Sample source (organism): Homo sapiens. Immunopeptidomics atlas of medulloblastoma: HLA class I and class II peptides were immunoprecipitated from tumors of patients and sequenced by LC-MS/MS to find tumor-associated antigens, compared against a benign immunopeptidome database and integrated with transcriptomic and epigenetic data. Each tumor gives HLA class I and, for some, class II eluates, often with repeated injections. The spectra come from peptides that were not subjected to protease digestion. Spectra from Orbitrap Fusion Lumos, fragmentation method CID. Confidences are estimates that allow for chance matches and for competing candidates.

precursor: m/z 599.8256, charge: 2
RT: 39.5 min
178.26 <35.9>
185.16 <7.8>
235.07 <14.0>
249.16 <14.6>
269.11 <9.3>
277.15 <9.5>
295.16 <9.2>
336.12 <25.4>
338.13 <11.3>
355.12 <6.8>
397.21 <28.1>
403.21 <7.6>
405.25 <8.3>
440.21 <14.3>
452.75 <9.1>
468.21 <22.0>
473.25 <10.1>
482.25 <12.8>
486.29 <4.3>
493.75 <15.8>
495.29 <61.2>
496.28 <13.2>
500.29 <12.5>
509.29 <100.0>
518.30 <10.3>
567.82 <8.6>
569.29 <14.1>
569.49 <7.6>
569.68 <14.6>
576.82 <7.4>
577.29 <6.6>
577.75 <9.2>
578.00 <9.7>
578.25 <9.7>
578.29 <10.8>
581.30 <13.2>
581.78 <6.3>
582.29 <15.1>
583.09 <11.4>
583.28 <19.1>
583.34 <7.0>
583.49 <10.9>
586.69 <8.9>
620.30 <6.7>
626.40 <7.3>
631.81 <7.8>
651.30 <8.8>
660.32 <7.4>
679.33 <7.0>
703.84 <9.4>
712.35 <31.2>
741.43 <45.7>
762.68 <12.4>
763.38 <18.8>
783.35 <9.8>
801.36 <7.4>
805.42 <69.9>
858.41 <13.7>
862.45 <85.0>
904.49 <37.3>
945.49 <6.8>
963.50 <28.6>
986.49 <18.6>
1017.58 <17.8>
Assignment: LVKREDYLY 99%
Mods: none
Calculated monoisotopic mass: 1197.6394 Da
Precursor error: -2.3 ppm
Intensity explained: 27%
Bond coverage: 6 of 8
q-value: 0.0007
Fragment ions: {"b8++": 509.29, "b6": 741.43, "b7": 904.49, "y7": 986.49, "b8": 1017.58, "y7++": 493.75, "y6": 858.41, "b8-H2O++": 500.29, "y2-H2O": 277.15, "y2": 295.16, "b7++": 452.75, "a2": 185.16, "b5": 626.40}